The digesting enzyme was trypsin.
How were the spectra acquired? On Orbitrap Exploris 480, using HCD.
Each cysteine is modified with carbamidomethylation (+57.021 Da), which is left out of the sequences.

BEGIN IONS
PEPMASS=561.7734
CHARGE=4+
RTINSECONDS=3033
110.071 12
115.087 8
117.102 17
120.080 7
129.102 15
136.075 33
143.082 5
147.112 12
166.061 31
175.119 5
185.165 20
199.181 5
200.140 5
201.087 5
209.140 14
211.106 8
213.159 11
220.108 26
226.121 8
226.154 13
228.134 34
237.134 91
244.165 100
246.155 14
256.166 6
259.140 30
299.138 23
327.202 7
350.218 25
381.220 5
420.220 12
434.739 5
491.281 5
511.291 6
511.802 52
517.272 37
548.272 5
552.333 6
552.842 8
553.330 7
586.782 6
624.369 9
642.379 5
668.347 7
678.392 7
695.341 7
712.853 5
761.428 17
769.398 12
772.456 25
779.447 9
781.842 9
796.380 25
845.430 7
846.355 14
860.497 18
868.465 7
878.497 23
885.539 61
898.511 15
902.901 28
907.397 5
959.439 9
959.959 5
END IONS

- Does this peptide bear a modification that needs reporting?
  None.

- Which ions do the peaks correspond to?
  y1+ +R (175.119), y4+ +GTS (420.220), y5+ +P (517.272), y5++ (259.140), y9+ (907.397), y11++ +HK (586.782), y14++ +CTE (781.842), y15++ +E (846.355), y16++ +L (902.901), y17++ +I (959.439), b2+ +VQ (228.134), b3+ +V (327.202), b2-NH3+ (211.106), a2+ (200.140), Imm-H (110.071)

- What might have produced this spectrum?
  VQVILECTEHKDSGMPGTSR [secure]
Likely also present: VHLTNITVPK (2+), giving y1+ (147.112), b2+ (237.134), y2+ (244.165), b3+ (350.218), b6+ (678.392), y7+ (772.456), y8+ (885.539)